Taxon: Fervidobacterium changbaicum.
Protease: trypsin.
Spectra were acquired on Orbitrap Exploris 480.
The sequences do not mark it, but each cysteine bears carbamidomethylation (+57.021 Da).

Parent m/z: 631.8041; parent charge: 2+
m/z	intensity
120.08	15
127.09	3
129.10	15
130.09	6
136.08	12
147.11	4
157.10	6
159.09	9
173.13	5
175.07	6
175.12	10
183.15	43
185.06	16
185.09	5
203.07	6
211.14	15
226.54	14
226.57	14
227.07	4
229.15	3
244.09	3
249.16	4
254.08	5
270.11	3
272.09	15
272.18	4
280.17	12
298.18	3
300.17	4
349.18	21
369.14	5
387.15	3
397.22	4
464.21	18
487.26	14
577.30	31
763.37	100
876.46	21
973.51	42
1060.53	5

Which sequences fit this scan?
DSSPIWLDSSR - 99%

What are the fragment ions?
157.10 internal SP-CO, 159.09 imm W, 175.07 a2, 175.12 y1, 183.15 internal PI-CO, 185.06 b2-H2O, 185.09 internal SP, 203.07 b2, 211.14 internal PI, 272.09 b3-H2O, 272.18 internal IW-CO, 280.17 internal SPI-H2O, 298.18 internal SPI, 300.17 internal IW, 349.18 y3, 369.14 b4-H2O, 387.15 b4, 397.22 internal PIW, 464.21 y4, 487.26 y8^2, 577.30 y5, 763.37 y6, 876.46 y7, 973.51 y8

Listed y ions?
y1, y3, y4, y5, y6, y7 and y8.

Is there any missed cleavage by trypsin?
No missed sites.

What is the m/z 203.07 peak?
m/z 203.07 is b2: the first 2 residues (DS), charge 1+.